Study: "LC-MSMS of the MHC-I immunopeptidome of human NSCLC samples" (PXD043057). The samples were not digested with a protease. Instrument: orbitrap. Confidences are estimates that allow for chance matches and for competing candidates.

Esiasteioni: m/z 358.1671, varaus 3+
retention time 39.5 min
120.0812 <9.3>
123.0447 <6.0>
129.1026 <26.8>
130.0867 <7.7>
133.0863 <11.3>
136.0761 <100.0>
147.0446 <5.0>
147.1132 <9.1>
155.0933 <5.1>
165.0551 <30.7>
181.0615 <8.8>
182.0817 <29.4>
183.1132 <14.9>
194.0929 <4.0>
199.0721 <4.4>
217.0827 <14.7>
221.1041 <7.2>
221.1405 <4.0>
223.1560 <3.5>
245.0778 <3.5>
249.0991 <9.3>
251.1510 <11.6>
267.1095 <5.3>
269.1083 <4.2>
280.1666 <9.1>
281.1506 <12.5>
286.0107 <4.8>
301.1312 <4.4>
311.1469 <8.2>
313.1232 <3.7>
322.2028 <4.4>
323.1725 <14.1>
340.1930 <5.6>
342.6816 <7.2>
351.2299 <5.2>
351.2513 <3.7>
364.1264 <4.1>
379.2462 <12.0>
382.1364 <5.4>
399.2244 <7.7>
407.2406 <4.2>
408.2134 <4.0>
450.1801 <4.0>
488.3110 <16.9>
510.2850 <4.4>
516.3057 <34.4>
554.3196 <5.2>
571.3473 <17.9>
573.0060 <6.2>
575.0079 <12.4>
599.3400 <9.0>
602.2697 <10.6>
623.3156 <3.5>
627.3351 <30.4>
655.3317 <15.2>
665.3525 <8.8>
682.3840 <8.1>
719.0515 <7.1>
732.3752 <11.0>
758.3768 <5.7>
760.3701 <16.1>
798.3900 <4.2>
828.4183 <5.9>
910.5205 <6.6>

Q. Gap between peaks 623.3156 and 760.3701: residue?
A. gap=137.0545; residue=histidine (H); residue mass=137.0589

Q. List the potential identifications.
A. DEHKLHMY (confidence 99%)

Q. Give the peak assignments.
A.
  136.0761 Imm-Y
  182.0817 y1
  217.0827 a2
  245.0778 b2
  313.1232 y2
  364.1264 b3-18
  379.2462 HKL internal
  382.1364 b3
  450.1801 y3
  510.2850 KLHM internal
  516.3057 HKLH internal
  623.3156 b5
  732.3752 a6
  760.3701 b6
  828.4183 y6

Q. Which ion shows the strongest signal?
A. At m/z 136.0761 the ion is Imm-Y, which denotes the immonium ion of tyrosine.

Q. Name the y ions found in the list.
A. y1, y2, y3 and y6.

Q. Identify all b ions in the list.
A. b2, b3, b5 and b6.

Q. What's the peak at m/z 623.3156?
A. m/z 623.3156 is identified as b5, representing the first 5 residues (DEHKL), charge 1+.